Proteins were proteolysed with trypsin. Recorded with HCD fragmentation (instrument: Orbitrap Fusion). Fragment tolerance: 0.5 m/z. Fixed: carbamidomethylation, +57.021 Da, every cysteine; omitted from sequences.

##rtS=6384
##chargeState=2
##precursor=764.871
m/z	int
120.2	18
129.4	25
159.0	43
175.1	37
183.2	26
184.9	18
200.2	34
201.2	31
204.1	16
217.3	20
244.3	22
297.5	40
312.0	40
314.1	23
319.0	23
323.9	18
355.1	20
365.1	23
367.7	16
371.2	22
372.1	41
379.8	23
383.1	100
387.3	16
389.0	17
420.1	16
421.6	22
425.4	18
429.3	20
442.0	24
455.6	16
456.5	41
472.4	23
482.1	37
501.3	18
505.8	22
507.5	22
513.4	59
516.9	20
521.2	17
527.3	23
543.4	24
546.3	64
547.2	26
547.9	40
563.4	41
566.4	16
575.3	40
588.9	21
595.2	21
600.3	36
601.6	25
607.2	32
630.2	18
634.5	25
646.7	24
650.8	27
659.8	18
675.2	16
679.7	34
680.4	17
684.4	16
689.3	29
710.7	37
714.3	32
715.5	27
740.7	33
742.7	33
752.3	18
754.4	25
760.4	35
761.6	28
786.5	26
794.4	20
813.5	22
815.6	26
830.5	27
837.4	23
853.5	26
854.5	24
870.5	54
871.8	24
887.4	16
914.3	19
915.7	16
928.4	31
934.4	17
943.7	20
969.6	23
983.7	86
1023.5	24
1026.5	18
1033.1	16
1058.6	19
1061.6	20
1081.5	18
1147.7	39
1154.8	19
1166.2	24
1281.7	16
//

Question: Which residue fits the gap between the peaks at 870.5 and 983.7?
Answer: The peaks are 113.2 apart, matching leucine or isoleucine (L/I) with residue mass 113.1.

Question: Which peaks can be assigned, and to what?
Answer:
immonium F	120.2
b2	183.2
b3	312.0
y3	319.0
b4-H2O	365.1
y6++	372.1
b4	383.1
y4	482.1
b5	546.3
b5 M+1	547.2
y5	595.2
y6	742.7
y7-NH3	853.5
y7	870.5
b8	934.4
y8	983.7

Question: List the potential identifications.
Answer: [Gln->pyro-Glu]-QAEAYLQFLYGDK 99%

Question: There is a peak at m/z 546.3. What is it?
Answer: The peak at m/z 546.3 is assigned to b5, which represents the first 5 residues (QAEAY), charge 1+.

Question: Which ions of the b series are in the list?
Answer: b2, b3, b4, b5 and b8.

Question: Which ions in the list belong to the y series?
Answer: y3, y4, y5, y6, y7 and y8.